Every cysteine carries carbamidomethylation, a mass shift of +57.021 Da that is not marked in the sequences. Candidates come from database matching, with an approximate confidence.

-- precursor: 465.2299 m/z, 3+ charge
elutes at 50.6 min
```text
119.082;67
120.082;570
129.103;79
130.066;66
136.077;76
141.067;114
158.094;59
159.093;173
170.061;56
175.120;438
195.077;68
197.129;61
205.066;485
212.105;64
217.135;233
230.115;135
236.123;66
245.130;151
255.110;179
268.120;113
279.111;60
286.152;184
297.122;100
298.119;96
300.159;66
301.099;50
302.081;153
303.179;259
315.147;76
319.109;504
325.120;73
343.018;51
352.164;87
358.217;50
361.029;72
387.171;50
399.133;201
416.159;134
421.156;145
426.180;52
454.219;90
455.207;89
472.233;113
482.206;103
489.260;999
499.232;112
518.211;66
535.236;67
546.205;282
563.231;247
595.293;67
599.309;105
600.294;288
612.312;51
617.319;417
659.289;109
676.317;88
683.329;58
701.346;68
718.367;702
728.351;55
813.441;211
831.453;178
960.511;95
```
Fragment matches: immonium F at 120.082, b2-CH4SO at 141.067, y1-NH3 at 158.094, immonium W at 159.093, y1 at 175.120, b2 at 205.066, int(NP) at 212.105, int(TQ) at 230.115, y3²⁺ at 245.130, b3-CH4SO at 255.110, y2-NH3 at 286.152, b3-H2O at 301.099, b3-NH3 at 302.081, y2 at 303.179, int(QW) at 315.147, b3 at 319.109, b4-CH4SO at 352.164, int(PFL) at 358.217, b4-NH3 at 399.133, b4 at 416.159, y3-NH3 at 472.233, y3 at 489.260, b5-CH4SO at 499.232, a5 at 535.236, b5-NH3 at 546.205, b5 at 563.231, y4-H2O at 599.309, y4-NH3 at 600.294, y4 at 617.319, b6-NH3 at 659.289, b6 at 676.317, y5-NH3 at 701.346, y5 at 718.367, y6-H2O at 813.441, y6 at 831.453, y7-H2O at 960.511
Best hit: M[+15.9949]GNPFLTQWQR
Certainty: high
Modified residues: oxidation on M1; Chemical formula: C62H92N18O17S; Matched intensity: 79%; Observed mass: 1392.668 Da; Order not shown by the fragments: M1-G2

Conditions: The sample was obtained from Homo sapiens. The digesting enzyme was trypsin. Fragmentation = HCD.